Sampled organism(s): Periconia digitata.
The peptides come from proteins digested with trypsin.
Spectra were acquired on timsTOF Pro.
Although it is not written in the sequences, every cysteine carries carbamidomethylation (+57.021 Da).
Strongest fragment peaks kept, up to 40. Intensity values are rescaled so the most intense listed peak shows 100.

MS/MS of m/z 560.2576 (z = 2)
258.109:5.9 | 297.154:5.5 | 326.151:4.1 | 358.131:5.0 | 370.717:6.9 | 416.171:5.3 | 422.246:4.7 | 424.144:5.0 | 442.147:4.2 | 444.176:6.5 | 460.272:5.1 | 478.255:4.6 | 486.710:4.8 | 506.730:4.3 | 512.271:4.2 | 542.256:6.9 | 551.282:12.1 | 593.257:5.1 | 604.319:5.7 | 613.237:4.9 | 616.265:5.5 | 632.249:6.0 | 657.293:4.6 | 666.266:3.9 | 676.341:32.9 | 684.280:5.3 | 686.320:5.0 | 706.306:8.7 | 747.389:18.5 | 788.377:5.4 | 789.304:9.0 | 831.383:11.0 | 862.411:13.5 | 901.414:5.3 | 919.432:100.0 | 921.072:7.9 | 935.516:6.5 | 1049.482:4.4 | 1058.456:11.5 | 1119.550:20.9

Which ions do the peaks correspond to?
y9 at 919.432, y6 at 676.341, y7 at 747.389, y8 at 862.411, b5 at 444.176, b3 at 258.109, y9-H2O at 901.414, y4 at 460.272

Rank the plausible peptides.
AEGDASELEAK [0.99]

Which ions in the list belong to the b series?
b3 and b5.

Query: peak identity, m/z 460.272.
The annotation at m/z 460.272 is y4, which stands for the last 4 residues (LEAK), charge 1+.